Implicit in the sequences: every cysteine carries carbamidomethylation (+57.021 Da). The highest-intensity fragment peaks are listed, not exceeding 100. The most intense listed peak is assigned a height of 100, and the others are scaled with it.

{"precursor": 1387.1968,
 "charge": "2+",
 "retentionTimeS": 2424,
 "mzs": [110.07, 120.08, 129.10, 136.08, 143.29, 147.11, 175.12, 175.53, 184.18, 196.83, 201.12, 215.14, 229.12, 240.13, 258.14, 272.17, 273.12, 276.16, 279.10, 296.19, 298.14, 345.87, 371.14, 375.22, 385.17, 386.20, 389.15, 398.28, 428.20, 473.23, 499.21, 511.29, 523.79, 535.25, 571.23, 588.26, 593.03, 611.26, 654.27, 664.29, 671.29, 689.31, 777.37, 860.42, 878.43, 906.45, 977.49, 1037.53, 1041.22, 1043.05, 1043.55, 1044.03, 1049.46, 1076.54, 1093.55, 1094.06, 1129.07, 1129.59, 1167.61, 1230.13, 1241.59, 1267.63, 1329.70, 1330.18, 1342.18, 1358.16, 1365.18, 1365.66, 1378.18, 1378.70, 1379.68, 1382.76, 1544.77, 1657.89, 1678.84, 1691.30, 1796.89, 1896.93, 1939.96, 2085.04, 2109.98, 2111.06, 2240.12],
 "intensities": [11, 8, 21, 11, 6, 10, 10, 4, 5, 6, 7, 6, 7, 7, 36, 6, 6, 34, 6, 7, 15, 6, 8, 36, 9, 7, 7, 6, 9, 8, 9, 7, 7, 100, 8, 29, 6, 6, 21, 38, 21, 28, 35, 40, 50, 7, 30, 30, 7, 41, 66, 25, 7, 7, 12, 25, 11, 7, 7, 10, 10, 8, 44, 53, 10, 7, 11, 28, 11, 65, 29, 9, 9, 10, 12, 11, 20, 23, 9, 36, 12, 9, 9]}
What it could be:
  DSLSNATPCAVLRPSGAVVTLECVEK (confident)
Modifications: only the fixed ones | Monoisotopic mass: 2772.3786 Da | Backbone bonds with an ion: 13 of 25 | Protein match: Nitric oxide synthase-interacting protein (NOSIP, Q9Y314)
Peak labels:
mz,ion
535.25,y4
1043.55,y19^2 13C
1378.70,precursor-17^2
878.43,y7
1329.70,y25^2
1043.05,y19^2
860.42,y7-18
664.29,y5
258.14,y2-18
375.22,y3
777.37,y6
276.16,y2
977.49,y8
588.26,b6
689.31,b7
1094.06,y20^2 13C
129.10,y1-18
671.29,b7-18
1796.89,b18
298.14,b3-18
1093.55,y20^2
1378.18,precursor-18^2
1129.07,y21^2
147.11,y1
1657.89,y15
499.21,b5-18
2240.12,y21-17
385.17,b4-18
428.20,internal-PCAV
571.23,b6-17
371.14,internal-ECV-18
1129.59,y10-18
389.15,internal-ECV
201.12,internal-SL
229.12,internal-VE
511.29,internal-PSGAVV
386.20,internal-LSNA
215.14,internal-TL
273.12,internal-SNA

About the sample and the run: Sample species: Homo sapiens. MS2 fragmentation method: HCD.